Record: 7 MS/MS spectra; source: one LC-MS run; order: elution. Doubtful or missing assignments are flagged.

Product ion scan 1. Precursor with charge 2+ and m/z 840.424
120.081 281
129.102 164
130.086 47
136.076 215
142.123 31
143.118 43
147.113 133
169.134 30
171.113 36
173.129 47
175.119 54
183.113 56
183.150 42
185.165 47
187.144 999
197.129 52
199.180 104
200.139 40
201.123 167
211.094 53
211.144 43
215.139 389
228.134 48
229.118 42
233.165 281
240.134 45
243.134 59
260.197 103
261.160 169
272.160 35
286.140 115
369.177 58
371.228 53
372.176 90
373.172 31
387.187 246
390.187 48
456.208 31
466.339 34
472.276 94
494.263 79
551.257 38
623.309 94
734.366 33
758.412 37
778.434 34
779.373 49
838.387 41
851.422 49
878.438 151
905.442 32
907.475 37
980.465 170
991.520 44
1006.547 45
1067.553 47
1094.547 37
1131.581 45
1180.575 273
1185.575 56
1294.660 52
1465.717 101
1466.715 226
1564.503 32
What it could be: {"TLGDISLEEVEM(+31.99)ALK": "90%"}
Taxon: Coprothermobacter proteolyticus
Explained peaks:
120.081 281 unknown
129.102 164 y1-H2O
130.086 47 y1-NH3
136.076 215 unknown
142.123 31 unknown
143.118 43 LG-CO internal
147.113 133 y1
169.134 30 unknown
171.113 36 LG internal
173.129 47 IS-CO internal
175.119 54 unknown
183.113 56 IS-H2O internal
183.150 42 unknown
185.165 47 unknown
187.144 999 a2
197.129 52 b2-H2O
199.180 104 unknown
200.139 40 unknown
201.123 167 IS internal
211.094 53 unknown
211.144 43 unknown
215.139 389 b2
228.134 48 unknown
229.118 42 DI internal
233.165 281 unknown
240.134 45 unknown
243.134 59 LE internal
260.197 103 y2
261.160 169 unknown
272.160 35 b3
286.140 115 LGD internal
369.177 58 b4-H2O
371.228 53 unknown
372.176 90 LEE internal
373.172 31 GDIS internal
387.187 246 b4
390.187 48 unknown
456.208 31 unknown
466.339 34 unknown
472.276 94 unknown
494.263 79 y4
551.257 38 unknown
623.309 94 y5
734.366 33 unknown
758.412 37 unknown
778.434 34 unknown
779.373 49 unknown
838.387 41 unknown
851.422 49 y7
878.438 151 unknown
905.442 32 unknown
907.475 37 unknown
980.465 170 y8
991.520 44 unknown
1006.547 45 unknown
1067.553 47 unknown
1094.547 37 unknown
1131.581 45 unknown
1180.575 273 y10
1185.575 56 unknown
1294.660 52 unknown
1465.717 101 y13
1466.715 226 unknown
1564.503 32 unknown

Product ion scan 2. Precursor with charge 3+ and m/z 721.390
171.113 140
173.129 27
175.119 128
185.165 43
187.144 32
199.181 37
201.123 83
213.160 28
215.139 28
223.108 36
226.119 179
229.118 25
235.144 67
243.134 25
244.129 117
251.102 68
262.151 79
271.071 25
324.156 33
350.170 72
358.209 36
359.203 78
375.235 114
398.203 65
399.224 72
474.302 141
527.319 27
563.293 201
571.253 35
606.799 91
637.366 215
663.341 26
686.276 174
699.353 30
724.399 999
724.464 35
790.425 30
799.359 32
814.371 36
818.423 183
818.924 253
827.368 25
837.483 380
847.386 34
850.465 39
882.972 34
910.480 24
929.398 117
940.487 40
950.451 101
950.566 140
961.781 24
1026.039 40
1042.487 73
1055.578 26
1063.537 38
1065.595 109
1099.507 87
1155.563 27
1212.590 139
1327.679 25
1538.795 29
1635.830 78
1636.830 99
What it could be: {"IGIDKPPEGW(+3.99)DLISYVLSR": "85%", "something unlisted": "15%"}
Taxon: Acetivibrio thermocellus
Explained peaks:
171.113 140 b2
173.129 27 IS-CO internal
175.119 128 y1
185.165 43 VL-CO internal
187.144 32 unknown
199.181 37 unknown
201.123 83 IS internal
213.160 28 VL internal
215.139 28 unknown
223.108 36 SY-CO internal
226.119 179 unknown
229.118 25 ID internal
235.144 67 unknown
243.134 25 unknown
244.129 117 DK internal
251.102 68 SY internal
262.151 79 y2
271.071 25 unknown
324.156 33 PPE internal
350.170 72 SYV internal
358.209 36 y3-NH3
359.203 78 unknown
375.235 114 y3
398.203 65 unknown
399.224 72 b4
474.302 141 y4
527.319 27 b5
563.293 201 unknown
571.253 35 PPEGW(+3.99) internal
606.799 91 b11 2+
637.366 215 y5
663.341 26 b12 2+
686.276 174 PPEGW(+3.99)D internal
699.353 30 unknown
724.399 999 y6
724.464 35 unknown
790.425 30 unknown
799.359 32 unknown
814.371 36 unknown
818.423 183 y14 2+
818.924 253 y14 2+ isotope
827.368 25 unknown
837.483 380 y7
847.386 34 unknown
850.465 39 b8
882.972 34 unknown
910.480 24 unknown
929.398 117 unknown
940.487 40 unknown
950.451 101 unknown
950.566 140 y8
961.781 24 unknown
1026.039 40 unknown
1042.487 73 unknown
1055.578 26 unknown
1063.537 38 unknown
1065.595 109 y9
1099.507 87 unknown
1155.563 27 unknown
1212.590 139 b11
1327.679 25 unknown
1538.795 29 y13
1635.830 78 y14
1636.830 99 y14 isotope

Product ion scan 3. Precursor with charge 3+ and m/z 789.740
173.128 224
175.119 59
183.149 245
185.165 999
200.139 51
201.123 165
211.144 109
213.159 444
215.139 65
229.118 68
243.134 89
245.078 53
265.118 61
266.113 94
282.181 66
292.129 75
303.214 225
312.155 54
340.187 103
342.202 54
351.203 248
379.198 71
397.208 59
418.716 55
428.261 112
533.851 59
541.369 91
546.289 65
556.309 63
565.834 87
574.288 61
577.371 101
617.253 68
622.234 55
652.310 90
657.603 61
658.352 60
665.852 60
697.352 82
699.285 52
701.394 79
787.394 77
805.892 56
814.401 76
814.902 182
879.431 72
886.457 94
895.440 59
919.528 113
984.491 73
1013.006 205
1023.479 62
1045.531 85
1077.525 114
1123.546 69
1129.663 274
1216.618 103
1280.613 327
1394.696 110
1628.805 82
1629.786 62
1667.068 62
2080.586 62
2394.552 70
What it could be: {"VIEGPLESFIGTVEEISM(+15.99)DRK via the M+2 peak": "90%"}
Taxon: Thermoclostridium stercorarium
Explained peaks:
173.128 224 unknown
175.119 59 unknown
183.149 245 unknown
185.165 999 a2
200.139 51 unknown
201.123 165 unknown
211.144 109 unknown
213.159 444 b2
215.139 65 unknown
229.118 68 unknown
243.134 89 unknown
245.078 53 unknown
265.118 61 unknown
266.113 94 unknown
282.181 66 unknown
292.129 75 unknown
303.214 225 y2
312.155 54 unknown
340.187 103 PLE internal
342.202 54 b3
351.203 248 unknown
379.198 71 unknown
397.208 59 IEGP internal
418.716 55 unknown
428.261 112 unknown
533.851 59 unknown
541.369 91 unknown
546.289 65 unknown
556.309 63 unknown
565.834 87 unknown
574.288 61 PLESF internal
577.371 101 unknown
617.253 68 unknown
622.234 55 unknown
652.310 90 y5
657.603 61 unknown
658.352 60 unknown
665.852 60 unknown
697.352 82 y12 2+
699.285 52 unknown
701.394 79 y6-CH4SO
787.394 77 unknown
805.892 56 y14-NH3 2+
814.401 76 y14 2+
814.902 182 y14 2+ isotope
879.431 72 unknown
886.457 94 unknown
895.440 59 unknown
919.528 113 unknown
984.491 73 unknown
1013.006 205 unknown
1023.479 62 y8
1045.531 85 unknown
1077.525 114 unknown
1123.546 69 unknown
1129.663 274 unknown
1216.618 103 y11-CH4SO
1280.613 327 y11
1394.696 110 unknown
1628.805 82 unknown
1629.786 62 unknown
1667.068 62 unknown
2080.586 62 unknown
2394.552 70 unknown

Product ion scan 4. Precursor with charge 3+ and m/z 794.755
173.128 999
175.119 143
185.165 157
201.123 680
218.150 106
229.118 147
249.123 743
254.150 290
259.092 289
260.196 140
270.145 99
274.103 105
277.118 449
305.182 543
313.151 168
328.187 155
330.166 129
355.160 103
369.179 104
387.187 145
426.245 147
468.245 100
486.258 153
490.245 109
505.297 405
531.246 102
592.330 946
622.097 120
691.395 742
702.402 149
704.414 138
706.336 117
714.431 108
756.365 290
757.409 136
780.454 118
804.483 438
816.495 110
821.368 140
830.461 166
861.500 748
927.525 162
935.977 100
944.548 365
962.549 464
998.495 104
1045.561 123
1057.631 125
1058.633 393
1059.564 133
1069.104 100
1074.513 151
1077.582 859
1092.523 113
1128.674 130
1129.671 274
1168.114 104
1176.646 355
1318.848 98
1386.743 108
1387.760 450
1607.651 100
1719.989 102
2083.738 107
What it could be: {"FDSGTVVDIGTLVDTGLVSSLSAK via the M+1 peak": "99%"}
Taxon: Coprothermobacter proteolyticus
Explained peaks:
173.128 999 unknown
175.119 143 unknown
185.165 157 unknown
201.123 680 y2-NH3
218.150 106 y2
229.118 147 DI internal
249.123 743 unknown
254.150 290 unknown
259.092 289 unknown
260.196 140 unknown
270.145 99 unknown
274.103 105 DTG internal
277.118 449 unknown
305.182 543 y3
313.151 168 unknown
328.187 155 VDI internal
330.166 129 unknown
355.160 103 unknown
369.179 104 unknown
387.187 145 DIGT internal
426.245 147 unknown
468.245 100 unknown
486.258 153 unknown
490.245 109 unknown
505.297 405 y5
531.246 102 unknown
592.330 946 y6
622.097 120 unknown
691.395 742 y7
702.402 149 unknown
704.414 138 unknown
706.336 117 b7
714.431 108 unknown
756.365 290 unknown
757.409 136 unknown
780.454 118 unknown
804.483 438 y8
816.495 110 unknown
821.368 140 b8
830.461 166 unknown
861.500 748 y9
927.525 162 unknown
935.977 100 unknown
944.548 365 y10-H2O
962.549 464 y10
998.495 104 unknown
1045.561 123 unknown
1057.631 125 unknown
1058.633 393 unknown
1059.564 133 y11-H2O
1069.104 100 unknown
1074.513 151 b11-H2O
1077.582 859 y11
1092.523 113 b11
1128.674 130 unknown
1129.671 274 unknown
1168.114 104 unknown
1176.646 355 y12
1318.848 98 unknown
1386.743 108 unknown
1387.760 450 unknown
1607.651 100 unknown
1719.989 102 unknown
2083.738 107 unknown

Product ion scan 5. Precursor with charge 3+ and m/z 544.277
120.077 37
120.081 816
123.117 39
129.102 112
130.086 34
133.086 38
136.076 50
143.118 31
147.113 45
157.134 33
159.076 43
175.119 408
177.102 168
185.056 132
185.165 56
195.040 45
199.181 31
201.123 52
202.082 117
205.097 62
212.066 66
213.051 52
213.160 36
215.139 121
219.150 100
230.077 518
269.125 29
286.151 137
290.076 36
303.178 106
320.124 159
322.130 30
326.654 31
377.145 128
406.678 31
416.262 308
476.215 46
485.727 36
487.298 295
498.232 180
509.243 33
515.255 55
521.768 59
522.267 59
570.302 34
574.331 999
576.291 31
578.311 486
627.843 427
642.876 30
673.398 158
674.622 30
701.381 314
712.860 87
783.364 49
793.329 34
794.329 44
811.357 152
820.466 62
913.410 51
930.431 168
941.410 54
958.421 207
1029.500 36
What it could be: {"DNFVIAEFVSAIQR and a sodium ion in place of a proton (+21.982 Da), position not fixed by the fragments": "90%"}
Taxon: Acetivibrio thermocellus
Explained peaks:
120.077 37 unknown
120.081 816 imm F
123.117 39 unknown
129.102 112 unknown
130.086 34 unknown
133.086 38 unknown
136.076 50 unknown
143.118 31 unknown
147.113 45 unknown
157.134 33 unknown
159.076 43 SA internal
175.119 408 y1
177.102 168 unknown
185.056 132 unknown
185.165 56 VI-CO internal
195.040 45 unknown
199.181 31 unknown
201.123 52 unknown
202.082 117 a2
205.097 62 unknown
212.066 66 b2-H2O
213.051 52 b2-NH3
213.160 36 VI internal
215.139 121 unknown
219.150 100 unknown
230.077 518 b2
269.125 29 unknown
286.151 137 y2-NH3
290.076 36 unknown
303.178 106 y2
320.124 159 unknown
322.130 30 unknown
326.654 31 unknown
377.145 128 b3
406.678 31 unknown
416.262 308 y3
476.215 46 b4
485.727 36 unknown
487.298 295 y4
498.232 180 unknown
509.243 33 unknown
515.255 55 unknown
521.768 59 y9 2+
522.267 59 y9 2+ isotope
570.302 34 unknown
574.331 999 y5
576.291 31 unknown
578.311 486 y10 2+
627.843 427 y11 2+
642.876 30 unknown
673.398 158 y6
674.622 30 unknown
701.381 314 y12 2+
712.860 87 unknown
783.364 49 a7
793.329 34 unknown
794.329 44 b7-NH3
811.357 152 b7
820.466 62 y7
913.410 51 unknown
930.431 168 a8
941.410 54 unknown
958.421 207 b8
1029.500 36 unknown

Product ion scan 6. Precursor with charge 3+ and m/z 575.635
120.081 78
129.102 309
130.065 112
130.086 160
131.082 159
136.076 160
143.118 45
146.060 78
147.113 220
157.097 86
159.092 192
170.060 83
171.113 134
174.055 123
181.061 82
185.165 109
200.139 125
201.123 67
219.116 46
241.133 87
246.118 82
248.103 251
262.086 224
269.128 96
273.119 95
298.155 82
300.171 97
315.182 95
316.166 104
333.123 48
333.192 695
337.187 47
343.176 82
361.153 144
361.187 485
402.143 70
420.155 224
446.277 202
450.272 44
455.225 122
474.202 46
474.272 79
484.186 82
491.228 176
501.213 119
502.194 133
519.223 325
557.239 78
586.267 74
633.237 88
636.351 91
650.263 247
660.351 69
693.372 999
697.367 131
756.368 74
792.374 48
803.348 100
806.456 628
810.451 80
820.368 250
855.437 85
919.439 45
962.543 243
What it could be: {"SANM(+15.99)VMLGVIGW(+3.99)LWK": "90%"}
Taxon: Coprothermobacter proteolyticus
Explained peaks:
120.081 78 unknown
129.102 309 y1-H2O
130.065 112 unknown
130.086 160 y1-NH3
131.082 159 a2
136.076 160 unknown
143.118 45 LG-CO internal
146.060 78 unknown
147.113 220 y1
157.097 86 GV internal
159.092 192 imm W
170.060 83 unknown
171.113 134 LG internal
174.055 123 unknown
181.061 82 unknown
185.165 109 unknown
200.139 125 unknown
201.123 67 unknown
219.116 46 unknown
241.133 87 unknown
246.118 82 unknown
248.103 251 GW(+3.99) internal
262.086 224 NM(+15.99) internal
269.128 96 unknown
273.119 95 b3
298.155 82 unknown
300.171 97 LW internal
315.182 95 y2-H2O
316.166 104 y2-NH3
333.123 48 ANM(+15.99) internal
333.192 695 y2
337.187 47 unknown
343.176 82 unknown
361.153 144 NM(+15.99)V internal
361.187 485 IGW(+3.99) internal
402.143 70 b4-H2O
420.155 224 b4
446.277 202 y3
450.272 44 unknown
455.225 122 b5-CH4SO
474.202 46 unknown
474.272 79 IGW(+3.99)L internal
484.186 82 unknown
491.228 176 a5
501.213 119 b5-H2O
502.194 133 b5-NH3
519.223 325 b5
557.239 78 unknown
586.267 74 b6-CH4SO
633.237 88 b6-NH3
636.351 91 y4
650.263 247 b6
660.351 69 unknown
693.372 999 y5
697.367 131 unknown
756.368 74 b8-CH4SO
792.374 48 a8
803.348 100 b8-NH3
806.456 628 y6
810.451 80 unknown
820.368 250 b8
855.437 85 b9-CH4SO
919.439 45 b9
962.543 243 y8

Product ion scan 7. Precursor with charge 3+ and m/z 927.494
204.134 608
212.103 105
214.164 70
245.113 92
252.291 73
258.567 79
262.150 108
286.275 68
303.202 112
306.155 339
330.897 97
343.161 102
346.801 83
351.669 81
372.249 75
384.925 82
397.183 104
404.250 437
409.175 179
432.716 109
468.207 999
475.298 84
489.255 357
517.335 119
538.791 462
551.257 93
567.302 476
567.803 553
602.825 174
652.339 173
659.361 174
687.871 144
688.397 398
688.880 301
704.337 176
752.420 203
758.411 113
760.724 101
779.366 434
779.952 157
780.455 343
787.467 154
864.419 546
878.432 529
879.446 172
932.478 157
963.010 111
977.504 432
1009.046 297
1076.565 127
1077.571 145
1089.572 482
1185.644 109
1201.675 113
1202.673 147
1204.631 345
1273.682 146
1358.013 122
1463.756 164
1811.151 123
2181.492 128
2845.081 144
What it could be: {"EPVPGGGGAAALVGAIGMALGNMVGNLTVGK via the M+2 peak": "65%", "PEVPGGGGAAALVGAIGMALGNMVGNLTVGK via the M+2 peak": "25%"}
The peaks leave doubt about the order of one residue pair.
Explained peaks (first sequence):
204.134 608 y2
212.103 105 PGG internal
214.164 70 unknown
245.113 92 unknown
252.291 73 unknown
258.567 79 unknown
262.150 108 unknown
286.275 68 unknown
303.202 112 y3
306.155 339 unknown
330.897 97 unknown
343.161 102 unknown
346.801 83 unknown
351.669 81 unknown
372.249 75 unknown
384.925 82 unknown
397.183 104 PGGGGA internal
404.250 437 y4
409.175 179 unknown
432.716 109 unknown
468.207 999 unknown
475.298 84 unknown
489.255 357 unknown
517.335 119 y5
538.791 462 unknown
551.257 93 unknown
567.302 476 unknown
567.803 553 unknown
602.825 174 unknown
652.339 173 unknown
659.361 174 unknown
687.871 144 unknown
688.397 398 y7
688.880 301 unknown
704.337 176 b9-H2O
752.420 203 unknown
758.411 113 unknown
760.724 101 unknown
779.366 434 unknown
779.952 157 unknown
780.455 343 unknown
787.467 154 y8
864.419 546 b11
878.432 529 unknown
879.446 172 unknown
932.478 157 unknown
963.010 111 unknown
977.504 432 b12
1009.046 297 unknown
1076.565 127 b13
1077.571 145 b13 isotope
1089.572 482 y11
1185.644 109 unknown
1201.675 113 unknown
1202.673 147 unknown
1204.631 345 b15
1273.682 146 y13
1358.013 122 unknown
1463.756 164 unknown
1811.151 123 unknown
2181.492 128 unknown
2845.081 144 unknown

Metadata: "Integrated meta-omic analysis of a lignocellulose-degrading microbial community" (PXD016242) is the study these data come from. The sample: organism: SEM1b microbial consortium (Ruminiclostridium thermocellum, Coprothermobacter proteolyticus, Methanothermobacter thermautotrophicus and others); material: cells from culture; medium: spruce cellulose medium; time: 13 h. Proteolytic enzyme: trypsin. The instrument was Q Exactive, and the fragmentation method was HCD.